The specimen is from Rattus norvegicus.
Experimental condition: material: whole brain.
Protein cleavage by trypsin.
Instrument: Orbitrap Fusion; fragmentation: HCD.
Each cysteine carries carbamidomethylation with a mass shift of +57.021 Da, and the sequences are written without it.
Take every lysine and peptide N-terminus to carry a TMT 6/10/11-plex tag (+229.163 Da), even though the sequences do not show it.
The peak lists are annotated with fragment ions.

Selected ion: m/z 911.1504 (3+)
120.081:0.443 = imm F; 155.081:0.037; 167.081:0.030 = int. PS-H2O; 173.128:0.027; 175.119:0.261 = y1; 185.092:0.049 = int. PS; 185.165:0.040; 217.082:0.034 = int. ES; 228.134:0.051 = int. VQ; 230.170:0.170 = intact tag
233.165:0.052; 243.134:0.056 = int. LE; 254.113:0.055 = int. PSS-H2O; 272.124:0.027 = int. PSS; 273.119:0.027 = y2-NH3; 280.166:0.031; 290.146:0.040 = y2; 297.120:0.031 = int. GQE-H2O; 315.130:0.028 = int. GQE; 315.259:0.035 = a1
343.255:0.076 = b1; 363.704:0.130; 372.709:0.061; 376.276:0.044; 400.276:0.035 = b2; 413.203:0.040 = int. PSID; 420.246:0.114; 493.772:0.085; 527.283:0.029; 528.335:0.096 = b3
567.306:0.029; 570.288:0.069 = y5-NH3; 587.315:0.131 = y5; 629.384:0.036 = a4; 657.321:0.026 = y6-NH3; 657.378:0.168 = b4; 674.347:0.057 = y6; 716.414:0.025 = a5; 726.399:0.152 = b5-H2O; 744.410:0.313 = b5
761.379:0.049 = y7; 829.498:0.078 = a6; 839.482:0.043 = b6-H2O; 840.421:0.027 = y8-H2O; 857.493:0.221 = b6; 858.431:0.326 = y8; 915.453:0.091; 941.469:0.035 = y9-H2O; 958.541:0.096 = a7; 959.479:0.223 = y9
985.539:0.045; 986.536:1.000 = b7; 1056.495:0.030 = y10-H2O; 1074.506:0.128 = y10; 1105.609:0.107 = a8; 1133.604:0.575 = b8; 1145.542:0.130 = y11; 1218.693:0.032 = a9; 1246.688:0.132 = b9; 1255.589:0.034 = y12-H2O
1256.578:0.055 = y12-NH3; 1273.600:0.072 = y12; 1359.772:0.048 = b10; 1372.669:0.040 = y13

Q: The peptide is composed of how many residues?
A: 23 residues in total.

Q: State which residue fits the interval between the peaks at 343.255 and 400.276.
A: The distance between the peaks is 57.021, which fits the residue mass of glycine (G), 57.021.

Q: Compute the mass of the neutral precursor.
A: A neutral mass of 2730.429 Da follows from (m/z − 1.00728) × 3.

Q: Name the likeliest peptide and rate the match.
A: IGQESLEFILVQADTPSSPSIDR (very strong)